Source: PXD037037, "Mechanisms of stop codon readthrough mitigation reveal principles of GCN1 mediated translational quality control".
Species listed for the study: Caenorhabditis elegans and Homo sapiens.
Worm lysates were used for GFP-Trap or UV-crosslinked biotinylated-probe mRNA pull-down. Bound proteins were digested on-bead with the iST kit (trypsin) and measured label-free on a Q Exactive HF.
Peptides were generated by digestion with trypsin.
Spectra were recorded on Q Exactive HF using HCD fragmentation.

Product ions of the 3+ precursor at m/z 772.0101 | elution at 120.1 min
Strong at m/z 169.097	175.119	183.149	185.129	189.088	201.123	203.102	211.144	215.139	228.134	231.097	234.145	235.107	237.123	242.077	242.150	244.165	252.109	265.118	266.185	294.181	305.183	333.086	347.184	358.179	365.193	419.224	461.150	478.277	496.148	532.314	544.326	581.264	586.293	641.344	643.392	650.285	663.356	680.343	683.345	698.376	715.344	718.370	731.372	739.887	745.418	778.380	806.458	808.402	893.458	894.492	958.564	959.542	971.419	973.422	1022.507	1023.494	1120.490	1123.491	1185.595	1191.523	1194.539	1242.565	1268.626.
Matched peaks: 234.145 (y2 +SK) | 305.183 (y3 +A) | 419.224 (y4 +N) | 532.314 (y5 +L) | 663.356 (y6 +M) | 778.380 (y7 +D) | 1123.491 (y10 +TED) | 1194.539 (y11 +A) | 252.109 (b2 +HN) | 365.193 (b3 +I) | 478.277 (b4 +L) | 641.344 (b5 +Y) | 698.376 (b6 +G) | 973.422 (b8 +C(+57.02)D) | 1120.490 (b9 +F) | 1191.523 (b10 +A) | 347.184 (b3-H2O) | 680.343 (b6-H2O) | 333.086 (int. GC(+57.02)D) | 461.150 (int. TEDD) | 496.148 (int. YGC(+57.02)D)
Call: HNILYGC(+57.02)DFATEDDMLNASK - confident
Modifications: carbamidomethylation on C7; Elemental formula: C98H148N26O35S2; Error: +1.9 ppm; Intensity explained: 38%; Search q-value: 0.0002; Protein match: ABC-type antigen peptide transporter (haf-2, O02086); Order taken from the database: H1-N2, C7-D8, T11-D13, S19-K20